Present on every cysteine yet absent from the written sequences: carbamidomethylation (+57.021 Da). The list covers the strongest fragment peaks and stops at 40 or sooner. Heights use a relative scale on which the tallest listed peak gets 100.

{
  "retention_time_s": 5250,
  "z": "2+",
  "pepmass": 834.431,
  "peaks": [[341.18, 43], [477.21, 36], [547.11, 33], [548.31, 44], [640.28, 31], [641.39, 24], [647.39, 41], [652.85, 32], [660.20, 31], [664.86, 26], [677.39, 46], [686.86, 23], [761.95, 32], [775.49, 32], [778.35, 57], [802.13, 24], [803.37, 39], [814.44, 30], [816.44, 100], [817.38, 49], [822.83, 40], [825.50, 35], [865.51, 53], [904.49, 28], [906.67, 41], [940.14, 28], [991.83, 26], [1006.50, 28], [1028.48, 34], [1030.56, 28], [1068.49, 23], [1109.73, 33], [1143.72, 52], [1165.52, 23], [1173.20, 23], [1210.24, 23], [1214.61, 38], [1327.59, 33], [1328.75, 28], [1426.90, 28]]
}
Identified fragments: y4 (477.21), y6 +SL (677.39), y7 +T (778.35), y8 +S (865.51), y9 +Y (1028.48), y11 +AD (1214.61), y12 +L (1327.59), b3 +IQV (341.18), b6 +LAD (640.28), b7 +Y (803.37), p-H2O 2+ (825.50), y12 M+1 (1328.75)
Best match: IQVLADYSTSLDTNK 99%
Matched intensity: 33%
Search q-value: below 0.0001
Neutral mass: 1666.847 Da

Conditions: Organism: Cutibacterium granulosum DSM 20700. Digest: trypsin. Peptides were fragmented with CID and the spectra were recorded on Orbitrap Fusion Lumos. Low-resolution MS/MS; allow 0.5 m/z on fragment masses.